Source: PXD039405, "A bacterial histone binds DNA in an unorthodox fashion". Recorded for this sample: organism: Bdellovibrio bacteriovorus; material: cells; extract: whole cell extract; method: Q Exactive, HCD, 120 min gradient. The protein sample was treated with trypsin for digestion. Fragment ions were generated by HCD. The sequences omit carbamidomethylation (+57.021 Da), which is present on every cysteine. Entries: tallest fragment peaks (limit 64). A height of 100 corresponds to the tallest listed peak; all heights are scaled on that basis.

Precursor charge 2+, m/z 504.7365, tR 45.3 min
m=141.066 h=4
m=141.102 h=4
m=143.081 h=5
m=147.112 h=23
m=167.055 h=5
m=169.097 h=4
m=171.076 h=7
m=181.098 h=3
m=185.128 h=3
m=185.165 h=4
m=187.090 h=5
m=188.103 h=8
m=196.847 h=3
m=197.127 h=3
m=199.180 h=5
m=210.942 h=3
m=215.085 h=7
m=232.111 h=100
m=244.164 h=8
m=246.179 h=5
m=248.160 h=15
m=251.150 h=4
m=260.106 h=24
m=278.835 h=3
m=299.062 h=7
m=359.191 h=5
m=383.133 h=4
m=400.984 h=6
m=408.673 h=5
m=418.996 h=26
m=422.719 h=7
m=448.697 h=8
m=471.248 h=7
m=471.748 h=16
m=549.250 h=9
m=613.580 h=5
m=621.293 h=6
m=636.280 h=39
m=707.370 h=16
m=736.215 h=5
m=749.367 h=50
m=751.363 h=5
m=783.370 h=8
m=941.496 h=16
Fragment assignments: 147.11 y1 | 248.16 y2 | 549.25 y5 | 636.28 y6 | 749.37 y7 | 260.11 b2 | 359.19 y3-H2O | 232.11 a2
Ranked matches:
1. CVLSGDETK: confident, 99%
Chemical formula: C40H69N11O17S
Mass error: -0.9 ppm
Share of listed intensity explained: 52%
Cleavage: one end was not made by the enzyme
Order not fixed by the main ion series: C1-V2, G5-E7